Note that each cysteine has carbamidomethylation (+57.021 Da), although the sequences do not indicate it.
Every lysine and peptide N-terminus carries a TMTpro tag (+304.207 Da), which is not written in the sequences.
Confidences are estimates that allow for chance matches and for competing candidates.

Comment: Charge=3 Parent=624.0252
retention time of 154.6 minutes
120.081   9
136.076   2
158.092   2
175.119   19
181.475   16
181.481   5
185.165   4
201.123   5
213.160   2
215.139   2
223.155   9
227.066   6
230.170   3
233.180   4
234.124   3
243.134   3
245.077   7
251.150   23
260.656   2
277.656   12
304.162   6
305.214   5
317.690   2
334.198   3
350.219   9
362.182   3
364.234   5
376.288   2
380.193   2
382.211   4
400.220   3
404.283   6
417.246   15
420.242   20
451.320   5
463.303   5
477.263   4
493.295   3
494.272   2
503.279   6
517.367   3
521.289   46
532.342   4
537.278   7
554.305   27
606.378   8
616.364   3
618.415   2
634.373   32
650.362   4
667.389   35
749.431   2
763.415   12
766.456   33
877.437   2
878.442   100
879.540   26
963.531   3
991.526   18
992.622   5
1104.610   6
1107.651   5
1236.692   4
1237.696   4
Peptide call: DTIEDILVLHLER
ID confidence: 99%
Modified residues: only the fixed ones
Formula: C77[13C]7H141N19[15N]2O26
Calculated mass: 1869.0532 Da
Matched intensity: 87%
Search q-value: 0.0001
Protein match: Type II inositol 1,4,5-trisphosphate 5-phosphatase (Inpp5b, Q8K337)
Organism: Mus musculus
Neutral mass: 1869.054 Da
Fragment annotation:
  158.092 y(1)-NH3
  175.119 y(1)
  185.165 int(LV-CO)
  213.160 int(LV)
  215.139 int(TI)
  223.155 int(LH-CO)
  227.066 int(ED-H2O)
  243.134 int(IE)
  245.077 int(ED)
  251.150 int(LH)
  277.656 y(4)^2
  304.162 y(2)
  305.214 whole tag
  334.198 y(5)^2
  350.219 int(VLH)
  362.182 int(HLE-H2O)
  364.234 int(LHL)
  380.193 int(HLE)
  400.220 y(3)-NH3
  417.246 y(3)
  420.242 b(1)
  463.303 int(LVLH)
  493.295 a(2)
  503.279 b(2)-H2O
  521.289 b(2)
  537.278 y(4)-NH3
  554.305 y(4)
  606.378 a(3)
  616.364 b(3)-H2O
  634.373 b(3)
  650.362 y(5)-NH3
  667.389 y(5)
  749.431 y(6)-NH3
  763.415 b(4)
  766.456 y(6)
  878.442 b(5)
  879.540 y(7)
  963.531 a(6)
  991.526 b(6)
  992.622 y(8)
  1104.610 b(7)
  1107.651 y(9)
  1236.692 y(10)
  1237.696 y(10) M+1

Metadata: The study's record names Homo sapiens and Mus musculus. Conditions of this sample: run type: fraction series; material: hippocampus; tmt channels: wild type and Crbn knockout mice (4 each); fraction: 7. The digestion used trypsin. Fragmentation: HCD; instrument: Orbitrap Eclipse.